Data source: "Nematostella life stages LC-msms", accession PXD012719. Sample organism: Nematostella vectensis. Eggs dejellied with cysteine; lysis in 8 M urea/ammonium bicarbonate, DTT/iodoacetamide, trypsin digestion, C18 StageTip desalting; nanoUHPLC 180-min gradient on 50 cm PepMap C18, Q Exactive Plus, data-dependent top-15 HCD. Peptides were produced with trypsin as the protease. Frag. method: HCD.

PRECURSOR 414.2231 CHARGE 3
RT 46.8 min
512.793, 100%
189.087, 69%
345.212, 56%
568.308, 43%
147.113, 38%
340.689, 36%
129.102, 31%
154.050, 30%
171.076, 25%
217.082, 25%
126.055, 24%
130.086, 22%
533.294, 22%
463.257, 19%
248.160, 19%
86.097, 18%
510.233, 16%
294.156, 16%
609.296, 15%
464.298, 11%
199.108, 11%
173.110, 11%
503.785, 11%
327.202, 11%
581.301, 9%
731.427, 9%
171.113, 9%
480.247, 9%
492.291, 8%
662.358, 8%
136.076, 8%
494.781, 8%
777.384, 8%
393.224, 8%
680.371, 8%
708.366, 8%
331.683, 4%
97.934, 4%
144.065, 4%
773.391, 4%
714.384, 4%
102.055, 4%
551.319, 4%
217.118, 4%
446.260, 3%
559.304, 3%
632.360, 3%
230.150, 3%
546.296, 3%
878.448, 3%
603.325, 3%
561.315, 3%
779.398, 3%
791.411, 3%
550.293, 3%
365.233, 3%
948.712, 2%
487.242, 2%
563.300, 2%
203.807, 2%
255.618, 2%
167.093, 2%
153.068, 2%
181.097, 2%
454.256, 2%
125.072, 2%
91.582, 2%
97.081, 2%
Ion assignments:
147.113 → y1 +K
248.160 → y2 +T
345.212 → y3 +P
173.110 → y3²⁺
446.260 → y4 +T
533.294 → y5 +S
632.360 → y6 +V
731.427 → y7 +V
463.257 → y8²⁺ +H(cam)
512.793 → y9²⁺ +V
217.082 → b2 +SE
510.233 → b4 +VH(cam)
255.618 → b4²⁺
609.296 → b5 +V
708.366 → b6 +V
129.102 → y1-H2O
130.086 → y1-NH3
230.150 → y2-H2O
327.202 → y3-H2O
454.256 → y8-H2O²⁺
503.785 → y9-H2O²⁺
568.308 → y10-H2O²⁺
777.384 → b7-H2O
189.087 → a2
581.301 → a5
680.371 → a6
171.113 → internal TP-CO
181.097 → internal TP-H2O
199.108 → internal TP
294.156 → internal VH(cam)
393.224 → internal VH(cam)V
492.291 → internal VH(cam)VV
102.055 → Imm-E
Top candidate: SEVH(cam)VVSTPTK
Confidence: 90%
Lower-ranked matches: none found
Chemical formula: C53H89N15O19
Calculated monoisotopic mass: 1239.6459 Da
Precursor error: +1.3 ppm
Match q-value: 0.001
Protein match: Vitellogenin (NEMVEDRAFT_v1g205229, A7S177)
Position in protein: 1104-1114
Protein's organism: Nematostella vectensis
Observed mass: 1239.647 Da